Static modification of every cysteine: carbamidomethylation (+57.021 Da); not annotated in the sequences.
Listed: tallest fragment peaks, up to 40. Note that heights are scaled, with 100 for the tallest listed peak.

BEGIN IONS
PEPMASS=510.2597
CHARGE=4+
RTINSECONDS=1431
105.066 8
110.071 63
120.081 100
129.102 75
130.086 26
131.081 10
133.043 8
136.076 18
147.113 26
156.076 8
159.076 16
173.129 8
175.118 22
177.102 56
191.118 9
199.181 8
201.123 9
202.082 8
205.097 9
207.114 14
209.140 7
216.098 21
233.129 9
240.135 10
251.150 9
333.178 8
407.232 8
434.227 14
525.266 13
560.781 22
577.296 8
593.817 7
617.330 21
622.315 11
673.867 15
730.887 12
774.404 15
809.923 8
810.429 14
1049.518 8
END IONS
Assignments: {"110.071": "immonium H", "120.081": "immonium F", "129.102": "y(1)-H2O+", "130.086": "y(1)-NH3+", "131.081": "AS-CO internal", "147.113": "y(1)+", "159.076": "AS internal", "177.102": "a(2)+", "202.082": "SN internal", "205.097": "b(2)+", "216.098": "SQ internal", "333.178": "y(3)+", "434.227": "y(4)+", "525.266": "y(9)++", "560.781": "y(10)++", "617.330": "y(11)++", "673.867": "y(12)++", "730.887": "y(13)++", "774.404": "y(14)++", "809.923": "y(15)++", "810.429": "y(15)++ isotope", "1049.518": "y(9)+"}
Match: GFSQASNLLAHQRGHTGEK
Confidence: high
Mods: none | Chemical formula: C86H136N30O28 | Calculated mass: 2037.0140 Da | Mass error: -2.1 ppm | Share of listed intensity explained: 75% | Cleavages seen: 11 of 18

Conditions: Experimental condition: run type: standard. Ion dissociation was performed by HCD. Source: synthetic peptides.